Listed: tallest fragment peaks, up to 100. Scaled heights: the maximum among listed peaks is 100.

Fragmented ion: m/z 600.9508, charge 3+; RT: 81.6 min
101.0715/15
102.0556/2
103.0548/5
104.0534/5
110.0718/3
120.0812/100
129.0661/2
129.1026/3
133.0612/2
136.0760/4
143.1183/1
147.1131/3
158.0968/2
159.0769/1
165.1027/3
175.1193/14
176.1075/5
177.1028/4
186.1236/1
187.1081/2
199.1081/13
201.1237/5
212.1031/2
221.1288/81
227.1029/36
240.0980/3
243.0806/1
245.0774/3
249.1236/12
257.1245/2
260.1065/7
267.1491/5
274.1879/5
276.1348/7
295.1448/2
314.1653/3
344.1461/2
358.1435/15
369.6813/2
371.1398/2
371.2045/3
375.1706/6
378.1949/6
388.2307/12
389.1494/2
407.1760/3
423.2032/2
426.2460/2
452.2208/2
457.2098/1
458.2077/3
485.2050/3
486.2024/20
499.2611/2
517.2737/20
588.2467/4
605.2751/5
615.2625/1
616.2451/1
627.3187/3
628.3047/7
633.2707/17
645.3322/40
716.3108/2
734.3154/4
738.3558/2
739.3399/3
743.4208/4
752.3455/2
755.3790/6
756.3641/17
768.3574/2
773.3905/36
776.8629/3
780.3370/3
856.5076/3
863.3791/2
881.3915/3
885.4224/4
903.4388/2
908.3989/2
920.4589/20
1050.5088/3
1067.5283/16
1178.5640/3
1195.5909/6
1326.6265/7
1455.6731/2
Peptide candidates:
1) TFPEMQFFQQENVR | secure
Formula: C81H117N21O24S | Bonds covered: 12 of 13 | Species: Homo sapiens | Measured neutral mass: 1799.831 Da
Matched peaks: 101.0715 -> imm(Q) | 102.0556 -> imm(E) | 104.0534 -> imm(M) | 120.0812 -> imm(F) | 175.1193 -> y1 | 199.1081 -> PE-28 internal | 221.1288 -> a2 | 227.1029 -> PE internal | 249.1236 -> b2 | 257.1245 -> QQ internal | 260.1065 -> MQ internal | 267.1491 -> FF-28 internal | 274.1879 -> y2 | 276.1348 -> QF internal | 295.1448 -> FF internal | 314.1653 -> y5-18^2 | 358.1435 -> PEM internal | 371.1398 -> EMQ-18 internal | 371.2045 -> y3-17 | 378.1949 -> y6-18^2 | 388.2307 -> y3 | 389.1494 -> EMQ internal | 407.1760 -> MQF internal | 423.2032 -> QFF internal | 452.2208 -> y7-17^2 | 457.2098 -> b4-18 | 486.2024 -> PEMQ internal | 499.2611 -> y4-18 | 517.2737 -> y4 | 588.2467 -> b5-18 | 627.3187 -> y5-18 | 628.3047 -> y5-17 | 633.2707 -> PEMQF internal | 645.3322 -> y5 | 716.3108 -> b6-18 | 734.3154 -> b6 | 755.3790 -> y6-18 | 756.3641 -> y6-17 | 768.3574 -> y12-17^2 | 773.3905 -> y6 | 776.8629 -> y12^2 | 780.3370 -> PEMQFF internal | 863.3791 -> b7-18 | 881.3915 -> b7 | 903.4388 -> y7-17 | 920.4589 -> y7 | 1050.5088 -> y8-17 | 1067.5283 -> y8 | 1178.5640 -> y9-17 | 1195.5909 -> y9 | 1326.6265 -> y10 | 1455.6731 -> y11

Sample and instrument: The analysed material came from Homo sapiens. The peptides result from digestion with trypsin. Fragmentation technique: HCD.